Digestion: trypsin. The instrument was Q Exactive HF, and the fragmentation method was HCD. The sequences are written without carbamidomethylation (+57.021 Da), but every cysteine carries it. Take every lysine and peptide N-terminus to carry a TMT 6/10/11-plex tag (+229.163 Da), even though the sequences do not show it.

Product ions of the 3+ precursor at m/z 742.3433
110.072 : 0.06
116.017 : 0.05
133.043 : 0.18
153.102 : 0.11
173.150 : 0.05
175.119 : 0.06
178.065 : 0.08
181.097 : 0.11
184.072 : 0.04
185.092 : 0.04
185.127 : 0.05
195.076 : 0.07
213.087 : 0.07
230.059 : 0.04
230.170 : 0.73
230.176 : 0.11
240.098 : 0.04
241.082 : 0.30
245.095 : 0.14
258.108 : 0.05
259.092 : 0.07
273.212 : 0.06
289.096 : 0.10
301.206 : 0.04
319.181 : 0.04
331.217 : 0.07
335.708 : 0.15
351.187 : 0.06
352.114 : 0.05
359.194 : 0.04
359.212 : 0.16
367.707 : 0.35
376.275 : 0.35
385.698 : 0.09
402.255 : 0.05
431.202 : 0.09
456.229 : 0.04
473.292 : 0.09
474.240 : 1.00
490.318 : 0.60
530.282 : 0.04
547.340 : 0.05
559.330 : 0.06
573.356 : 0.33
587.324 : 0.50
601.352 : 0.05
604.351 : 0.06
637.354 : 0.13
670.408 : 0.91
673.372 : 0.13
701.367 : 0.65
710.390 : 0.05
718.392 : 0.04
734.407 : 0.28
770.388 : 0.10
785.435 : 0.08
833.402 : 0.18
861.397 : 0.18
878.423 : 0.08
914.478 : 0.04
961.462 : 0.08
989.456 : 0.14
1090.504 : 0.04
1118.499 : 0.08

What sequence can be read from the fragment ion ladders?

The precursor at m/z 742.3433 with charge 3+ has a neutral mass of 2224.008 Da.

y ladder, starting at 19.018 for water plus a proton, read from the C-terminus:
y1 376.275: +357.257 = K(+229.16)
y2 490.318: +114.043 = N
y3 637.354: +147.036 = M(+15.99)
y4 734.407: +97.053 = P
Subtracting the last y ion from MH+: 1490.61 = a gap (residues unknown)

b ladder (N-terminus first), start = proton (1.007):
b1 359.212: +358.205 = E with the terminal +229.16
b2 474.240: +115.028 = D
b3 587.324: +113.084 = L/I
b4 701.367: +114.043 = N
b5 861.397: +160.030 = C(+57.02)
b6 989.456: +128.059 = Q
b7 1118.499: +129.043 = E

b 1118.499 plus y 734.407 differs from the neutral mass plus two protons by 373.12 = a gap (residues unknown)

Reading, N- to C-terminus: EDLNCQE<373.12>PM(ox)NK (unresolved stretches are given as masses). L is written for L/I.

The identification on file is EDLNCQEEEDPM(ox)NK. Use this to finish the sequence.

- EED: calculated 373.112, observed 373.12
Whole peptide: calculated 2224.003 Da, measured 2224.008.

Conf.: secure
Assignments: 376.275 y1+, 490.318 y2+, 637.354 y3+, 319.181 y3++, 734.407 y4+, 367.707 y4++, 359.212 b1+, 474.240 b2+, 587.324 b3+, 701.367 b4+, 861.397 b5+, 989.456 b6+, 1118.499 b7+, 473.292 y2-NH3+, 573.356 y3-CH4SO+, 670.408 y4-CH4SO+, 335.708 y4-CH4SO++, 359.194 y4-NH3++, 785.435 y5-CH4SO+, 914.478 y6-CH4SO+, 456.229 b2-H2O+, 331.217 a1+, 559.330 a3+, 673.372 a4+, 833.402 a5+, 961.462 a6+, 1090.504 a7+, 185.092 internal-DP-CO, 213.087 internal-DP, 240.098 internal-QE-H2O, 241.082 internal-EE-H2O, 245.095 internal-PM(ox), 258.108 internal-QE, 259.092 internal-EE, 289.096 internal-CQ, 133.043 imm. C(cam), 230.170 cleaved tag